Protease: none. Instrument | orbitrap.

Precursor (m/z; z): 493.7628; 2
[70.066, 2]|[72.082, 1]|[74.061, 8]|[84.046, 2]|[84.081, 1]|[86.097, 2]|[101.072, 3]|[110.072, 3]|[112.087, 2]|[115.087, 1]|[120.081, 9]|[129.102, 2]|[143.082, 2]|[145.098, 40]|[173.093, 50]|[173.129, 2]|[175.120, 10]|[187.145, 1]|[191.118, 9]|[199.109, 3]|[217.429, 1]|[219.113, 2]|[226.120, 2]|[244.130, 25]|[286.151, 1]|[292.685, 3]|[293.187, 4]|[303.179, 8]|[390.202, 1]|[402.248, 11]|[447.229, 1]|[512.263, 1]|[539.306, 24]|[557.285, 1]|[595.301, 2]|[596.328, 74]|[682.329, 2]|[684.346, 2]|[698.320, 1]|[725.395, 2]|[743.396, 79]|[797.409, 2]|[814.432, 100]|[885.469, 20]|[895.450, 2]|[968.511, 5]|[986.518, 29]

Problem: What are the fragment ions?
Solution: 814.432: y7, 743.396: y6, 596.328: y5, 173.093: b2, 145.098: a2, 986.518: p, 244.130: b3, 539.306: y4, 885.469: y8, 402.248: y3, 175.120: y1, 120.081: imm. F, 191.118: int AF-CO, 303.179: y2, 74.061: a1, 110.072: imm. H, 101.072: imm. Q, 219.113: int AF, 797.409: y7-NH3, 143.082: int AA, 84.046: imm. Q-NH3, 112.087: imm. R-NH3, 684.346: b7, 226.120: b3-H2O, 115.087: int AA-CO, 286.151: y2-NH3, 72.082: imm. V

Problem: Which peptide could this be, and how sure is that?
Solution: TAAFGHVQR - 99%

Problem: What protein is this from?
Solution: Oxygen-dependent coproporphyrinogen-III oxidase, mitochondrial (CPOX, P36551), residues 90 to 98.

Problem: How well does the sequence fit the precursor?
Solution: Theoretical m/z 493.7620; mass error +1.7 ppm.

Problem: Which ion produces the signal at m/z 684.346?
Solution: The ion at m/z 684.346 is b7, corresponding to the first 7 residues (TAAFGHV), charge 1+.

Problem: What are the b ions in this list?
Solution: b2, b3 and b7.